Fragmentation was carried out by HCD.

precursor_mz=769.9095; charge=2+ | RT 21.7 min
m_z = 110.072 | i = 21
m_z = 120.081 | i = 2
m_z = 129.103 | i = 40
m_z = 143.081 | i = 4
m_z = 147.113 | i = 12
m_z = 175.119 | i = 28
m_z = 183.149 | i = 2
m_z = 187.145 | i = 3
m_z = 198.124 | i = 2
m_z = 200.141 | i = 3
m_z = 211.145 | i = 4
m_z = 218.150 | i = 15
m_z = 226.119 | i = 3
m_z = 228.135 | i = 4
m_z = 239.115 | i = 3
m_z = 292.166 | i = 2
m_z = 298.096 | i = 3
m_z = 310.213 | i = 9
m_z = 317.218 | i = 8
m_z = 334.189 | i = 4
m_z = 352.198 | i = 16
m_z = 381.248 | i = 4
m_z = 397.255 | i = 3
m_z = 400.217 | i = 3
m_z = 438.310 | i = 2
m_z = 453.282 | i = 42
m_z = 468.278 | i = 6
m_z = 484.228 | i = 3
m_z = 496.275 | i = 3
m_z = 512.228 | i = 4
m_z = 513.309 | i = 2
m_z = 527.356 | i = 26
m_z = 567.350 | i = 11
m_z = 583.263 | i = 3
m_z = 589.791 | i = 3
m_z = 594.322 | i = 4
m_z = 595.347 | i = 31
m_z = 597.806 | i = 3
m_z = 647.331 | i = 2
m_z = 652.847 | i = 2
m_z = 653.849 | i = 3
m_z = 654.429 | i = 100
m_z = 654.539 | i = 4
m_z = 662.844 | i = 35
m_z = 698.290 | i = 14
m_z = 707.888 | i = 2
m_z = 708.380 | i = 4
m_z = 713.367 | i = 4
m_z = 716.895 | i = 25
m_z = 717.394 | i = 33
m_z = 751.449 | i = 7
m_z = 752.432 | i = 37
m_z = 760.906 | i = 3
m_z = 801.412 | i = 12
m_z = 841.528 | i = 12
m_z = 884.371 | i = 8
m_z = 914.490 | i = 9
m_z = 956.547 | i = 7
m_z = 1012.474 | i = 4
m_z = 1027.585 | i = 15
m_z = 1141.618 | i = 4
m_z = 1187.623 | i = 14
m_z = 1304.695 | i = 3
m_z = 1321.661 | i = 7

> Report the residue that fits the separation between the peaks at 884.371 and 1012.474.
The distance between the peaks is 128.103, which fits the residue mass of lysine (K), 128.095.

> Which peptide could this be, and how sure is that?
LTHC[+57.0215]ADWKPLVAK
Chance of being right: 99%

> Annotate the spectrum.
110.072 [imm H]; 129.103 [y1-H2O]; 147.113 [y1]; 187.145 [a2]; 200.141 [y2-H2O]; 218.150 [y2]; 310.213 [internal PLV]; 317.218 [y3]; 334.189 [b3-H2O]; 352.198 [b3]; 381.248 [internal PLVA]; 438.310 [internal KPLV]; 512.228 [b4]; 527.356 [y5]; 583.263 [b5]; 594.322 [y10^2+]; 662.844 [y11^2+]; 698.290 [b6]; 713.367 [y12^2+]; 760.906 [prec-H2O^2+]; 841.528 [y7]; 884.371 [b7]; 956.547 [y8]; 1012.474 [b8]; 1027.585 [y9]; 1187.623 [y10]; 1321.661 [b11]

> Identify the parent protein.
Tudor and KH domain-containing protein (TDRKH, Q9Y2W6), residues 442 to 454.

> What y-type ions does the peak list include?
y1, y2, y3, y5, y7, y8, y9, y10, y11 and y12.

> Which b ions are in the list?
b3, b4, b5, b6, b7, b8 and b11.